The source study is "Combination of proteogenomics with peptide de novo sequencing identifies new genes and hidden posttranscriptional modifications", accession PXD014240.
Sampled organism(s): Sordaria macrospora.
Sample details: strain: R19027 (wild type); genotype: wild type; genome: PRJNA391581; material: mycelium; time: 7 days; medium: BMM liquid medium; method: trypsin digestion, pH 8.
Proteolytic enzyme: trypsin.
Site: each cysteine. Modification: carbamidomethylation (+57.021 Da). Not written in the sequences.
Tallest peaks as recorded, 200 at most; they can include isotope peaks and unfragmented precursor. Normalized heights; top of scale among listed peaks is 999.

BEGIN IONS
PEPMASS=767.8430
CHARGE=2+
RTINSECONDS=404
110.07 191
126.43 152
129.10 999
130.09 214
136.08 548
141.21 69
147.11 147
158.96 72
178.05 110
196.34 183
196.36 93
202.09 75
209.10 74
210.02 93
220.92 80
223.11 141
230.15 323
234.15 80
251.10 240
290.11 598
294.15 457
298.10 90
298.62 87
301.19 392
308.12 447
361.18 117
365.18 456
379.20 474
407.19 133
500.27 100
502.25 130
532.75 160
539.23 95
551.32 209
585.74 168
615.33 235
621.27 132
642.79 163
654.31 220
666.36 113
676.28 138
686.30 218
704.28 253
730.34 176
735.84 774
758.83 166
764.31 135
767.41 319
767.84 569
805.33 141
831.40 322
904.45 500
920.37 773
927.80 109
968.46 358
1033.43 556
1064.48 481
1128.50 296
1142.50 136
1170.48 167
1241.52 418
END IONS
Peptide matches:
1. YSGVCHTDLHAM[Oxidation]K [99%]
Mods: oxidation on M12 | Formula: C64H99N19O21S2 | Theoretical neutral mass: 1533.6704 Da | Mass error: +0.7 ppm | Explained intensity: 81% | Bonds covered: 12 of 12 | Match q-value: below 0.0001 | Residues whose order the peaks leave open: none
Identified fragments: imm(H) at 110.07, y_1-H2O at 129.10, y_1-NH3 at 130.09, imm(Y) at 136.08, y_1 at 147.11, a_2 at 223.11, y_2-CH4SO at 230.15, b_2 at 251.10, b_3-H2O at 290.11, y_2 at 294.15, internal-CH at 298.10, y_3-CH4SO at 301.19, b_3 at 308.12, y_3 at 365.18, a_4 at 379.20, b_4 at 407.19, y_4 at 502.25, y_5-CH4SO at 551.32, b_10²⁺ at 585.74, y_5 at 615.33, b_11²⁺ at 621.27, y_11²⁺ at 642.79, y_12-CH4SO²⁺ at 654.31, a_6 at 676.28, y_12²⁺ at 686.30, b_6 at 704.28, y_6 at 730.34, prec-CH4SO²⁺ at 735.84, prec-H2O²⁺ at 758.83, y_7-CH4SO at 767.41, prec²⁺ at 767.84, b_7 at 805.33, y_7 at 831.40, b_8 at 920.37, y_8 at 968.46, b_9 at 1033.43, y_9 at 1128.50, a_10 at 1142.50, b_10 at 1170.48, b_11 at 1241.52